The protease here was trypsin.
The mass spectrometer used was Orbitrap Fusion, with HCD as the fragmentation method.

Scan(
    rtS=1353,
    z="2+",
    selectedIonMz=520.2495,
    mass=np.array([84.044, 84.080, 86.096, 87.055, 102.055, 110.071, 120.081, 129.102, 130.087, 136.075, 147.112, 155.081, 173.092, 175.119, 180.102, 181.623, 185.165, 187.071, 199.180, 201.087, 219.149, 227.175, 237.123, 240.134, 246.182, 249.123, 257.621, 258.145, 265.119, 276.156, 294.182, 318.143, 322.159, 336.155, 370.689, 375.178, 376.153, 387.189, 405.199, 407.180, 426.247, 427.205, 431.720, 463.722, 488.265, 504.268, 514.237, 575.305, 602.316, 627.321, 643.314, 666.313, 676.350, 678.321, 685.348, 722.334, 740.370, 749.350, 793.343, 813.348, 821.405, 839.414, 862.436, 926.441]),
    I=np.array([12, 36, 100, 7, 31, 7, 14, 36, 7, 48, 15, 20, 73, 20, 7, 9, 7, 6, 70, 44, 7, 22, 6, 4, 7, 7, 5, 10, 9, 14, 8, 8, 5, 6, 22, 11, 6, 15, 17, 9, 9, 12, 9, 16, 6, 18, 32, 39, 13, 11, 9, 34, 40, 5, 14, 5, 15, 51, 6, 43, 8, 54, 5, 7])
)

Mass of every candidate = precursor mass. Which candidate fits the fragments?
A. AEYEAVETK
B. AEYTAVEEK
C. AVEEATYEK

Answer: B

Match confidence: 0.99
Explained peaks:
84.044,immonium E-18
84.080,immonium K-17
102.055,immonium E
129.102,y1-18
130.087,y1-17
136.075,immonium Y
147.112,y1
173.092,a2
201.087,b2
258.145,y2-18
276.156,y2
336.155,a3
387.189,y3-18
405.199,y3
504.268,y4
575.305,y5
676.350,y6
821.405,y7-18
839.414,y7